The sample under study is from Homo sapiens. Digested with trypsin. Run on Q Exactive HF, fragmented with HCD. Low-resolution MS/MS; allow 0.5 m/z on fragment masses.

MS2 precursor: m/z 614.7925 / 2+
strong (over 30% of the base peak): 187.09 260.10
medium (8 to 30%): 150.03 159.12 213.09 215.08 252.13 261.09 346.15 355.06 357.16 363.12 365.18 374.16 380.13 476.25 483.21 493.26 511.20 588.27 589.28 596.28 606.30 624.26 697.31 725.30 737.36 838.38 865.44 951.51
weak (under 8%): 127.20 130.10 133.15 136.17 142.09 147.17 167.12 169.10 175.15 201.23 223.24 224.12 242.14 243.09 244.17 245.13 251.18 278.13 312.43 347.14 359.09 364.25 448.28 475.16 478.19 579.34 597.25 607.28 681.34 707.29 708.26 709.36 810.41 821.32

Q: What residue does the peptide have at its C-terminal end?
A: The residue is methionine (M).

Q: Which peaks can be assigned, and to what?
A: a2 at 187.09, y2-H2O at 260.10, b2 at 215.08, b6 at 725.30, b7 at 838.38, y1 at 150.03, a6 at 697.31, y6-H2O at 737.36, b8++ at 476.25, b6++ at 363.12, b8 at 951.51, y7-H2O at 865.44, b3 at 346.15, b5 at 588.27, y3-NH3 at 374.16, a7 at 810.41, b7-NH3 at 821.32, y2 at 278.13, b6-NH3 at 708.26, b6-H2O at 707.29

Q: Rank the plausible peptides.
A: DVMQNHLLQM
Confidence: very high, 99%
Other candidates: -

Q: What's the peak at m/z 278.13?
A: m/z 278.13 represents y2, namely the last 2 residues (QM), charge 1+.

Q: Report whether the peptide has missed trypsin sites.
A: Missed cleavages: none.